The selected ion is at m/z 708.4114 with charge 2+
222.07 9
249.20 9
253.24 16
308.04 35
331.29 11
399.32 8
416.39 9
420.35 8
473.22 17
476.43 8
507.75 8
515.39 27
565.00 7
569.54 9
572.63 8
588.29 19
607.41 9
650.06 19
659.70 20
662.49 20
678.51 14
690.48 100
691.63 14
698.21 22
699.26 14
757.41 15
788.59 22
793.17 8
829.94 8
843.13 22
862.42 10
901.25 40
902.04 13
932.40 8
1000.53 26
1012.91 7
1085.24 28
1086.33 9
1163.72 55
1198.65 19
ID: (+26.02)-LLYVLEADAAIAK
Estimated probability: 75%
Lower-ranked matches: other, 25%
Measured neutral mass: 1414.808 Da
Identified fragments: 331.29: y3, 473.22: y5, 588.29: y6, 788.59: y8, 901.25: y9, 1000.53: y10, 1163.72: y11, 253.24: b2, 416.39: b3, 515.39: b4, 757.41: b6, 1198.65: b11, 399.32: b3-NH3

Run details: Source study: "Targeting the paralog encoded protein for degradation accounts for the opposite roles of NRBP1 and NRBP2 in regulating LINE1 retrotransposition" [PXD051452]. Origin (species): Homo sapiens. Recorded for this sample: strain: MCF-7; material: cells; extract: immunoprecipitate, in-gel trypsin digest. The proteins had been digested by trypsin. Low-resolution MS/MS; allow 0.5 m/z on fragment masses.